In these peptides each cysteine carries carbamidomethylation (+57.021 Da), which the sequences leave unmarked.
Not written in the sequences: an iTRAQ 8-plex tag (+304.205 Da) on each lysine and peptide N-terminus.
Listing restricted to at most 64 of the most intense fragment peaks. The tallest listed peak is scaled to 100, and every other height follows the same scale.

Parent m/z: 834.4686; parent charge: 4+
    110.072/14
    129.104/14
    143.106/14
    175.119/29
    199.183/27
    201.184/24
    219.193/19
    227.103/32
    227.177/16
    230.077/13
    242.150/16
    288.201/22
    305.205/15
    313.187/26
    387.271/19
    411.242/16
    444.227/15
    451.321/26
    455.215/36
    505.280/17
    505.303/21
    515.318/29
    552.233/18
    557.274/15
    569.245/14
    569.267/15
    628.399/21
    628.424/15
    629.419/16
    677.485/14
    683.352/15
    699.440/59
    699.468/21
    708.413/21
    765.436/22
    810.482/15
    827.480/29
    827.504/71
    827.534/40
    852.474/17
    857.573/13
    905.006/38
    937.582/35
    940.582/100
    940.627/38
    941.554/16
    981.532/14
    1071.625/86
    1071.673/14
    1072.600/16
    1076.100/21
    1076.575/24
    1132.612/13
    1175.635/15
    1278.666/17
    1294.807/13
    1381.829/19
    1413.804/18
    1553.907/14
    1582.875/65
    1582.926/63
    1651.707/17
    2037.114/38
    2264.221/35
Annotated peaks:
175.119 → y1 +R
288.201 → y2 +L
387.271 → y3 +V
628.424 → y5 +IQ
699.440 → y6 +A
827.504 → y7 +Q
940.582 → y8 +I
1071.625 → y9 +M
1413.804 → y12 +DNL
937.582 → b3 +AEK
1294.807 → b6 +PLF
1381.829 → b7 +S
1582.926 → b9 +SN
905.006 → b11^2 +PE
2037.114 → b13 +LD
1076.100 → b14^2 +N
2264.221 → b15 +L
1132.612 → b15^2
810.482 → y7-NH3
227.103 → internal PE
230.077 → internal DN
242.150 → internal IQ
313.187 → internal IQA
444.227 → internal MIQA
455.215 → internal PELD
Peptide matches:
- AEKPLFSSNPELDNLMIQAIQVLR: 99%
Modified residues: only the fixed ones | Monoisotopic mass: 3333.8580 Da | Bond coverage: 16 of 23 | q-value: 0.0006 | Neutral mass: 3333.845 Da | Order taken from the database: A1-K3, P4-F6, S8-N9, P10-E11, I20-Q21

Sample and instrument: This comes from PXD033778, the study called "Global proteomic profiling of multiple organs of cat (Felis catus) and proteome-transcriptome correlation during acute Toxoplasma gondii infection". Sampled organism(s): Felis catus. The sample: time: 7 days post-infection. Protease: trypsin. Note that the instrument was TripleTOF 5600.